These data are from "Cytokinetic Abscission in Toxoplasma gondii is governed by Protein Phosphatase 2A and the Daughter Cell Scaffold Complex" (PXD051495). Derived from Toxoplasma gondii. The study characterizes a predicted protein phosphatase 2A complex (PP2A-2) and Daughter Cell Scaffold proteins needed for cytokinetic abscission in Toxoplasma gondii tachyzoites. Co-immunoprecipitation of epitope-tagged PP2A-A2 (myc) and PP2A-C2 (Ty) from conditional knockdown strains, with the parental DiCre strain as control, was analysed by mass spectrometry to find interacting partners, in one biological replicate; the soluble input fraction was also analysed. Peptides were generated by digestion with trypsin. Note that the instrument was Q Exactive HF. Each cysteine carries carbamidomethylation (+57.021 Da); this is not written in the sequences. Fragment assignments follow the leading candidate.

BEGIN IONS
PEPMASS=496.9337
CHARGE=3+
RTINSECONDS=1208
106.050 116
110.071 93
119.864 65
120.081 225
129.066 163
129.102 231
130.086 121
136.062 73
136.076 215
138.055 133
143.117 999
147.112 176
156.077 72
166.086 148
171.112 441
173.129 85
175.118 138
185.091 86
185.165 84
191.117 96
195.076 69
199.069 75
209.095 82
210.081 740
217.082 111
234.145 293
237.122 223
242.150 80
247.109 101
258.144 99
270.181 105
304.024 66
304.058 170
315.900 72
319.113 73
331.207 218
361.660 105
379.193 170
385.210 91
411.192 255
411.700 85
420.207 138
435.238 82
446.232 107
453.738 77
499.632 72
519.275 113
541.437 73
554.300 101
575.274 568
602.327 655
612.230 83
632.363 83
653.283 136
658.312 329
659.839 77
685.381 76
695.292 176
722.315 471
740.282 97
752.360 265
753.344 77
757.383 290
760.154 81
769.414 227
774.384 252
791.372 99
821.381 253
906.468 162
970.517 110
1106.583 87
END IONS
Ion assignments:
- 147.112: y1 +K
- 234.145: y2 +S
- 420.207: y4 +GE
- 519.275: y5 +V
- 632.363: y6 +L
- 769.414: y7 +H
- 385.210: y7^2+
- 906.468: y8 +H
- 453.738: y8^2+
- 1106.583: y10 +SL
- 602.327: y11^2+ +P
- 659.839: y12^2+ +D
- 171.112: b2 +VA
- 970.517: b9
- 129.102: y1-H2O
- 130.086: y1-NH3
- 143.117: a2
- 258.144: a3
- 270.181: internal LVG
- 110.071: immonium H
Leading candidate: VADPSLHHLVGESK [near certain]
PTMs: none
Theoretical neutral mass: 1487.7732 Da
Share of listed intensity explained: 35%
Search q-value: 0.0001
Organism: Toxoplasma gondii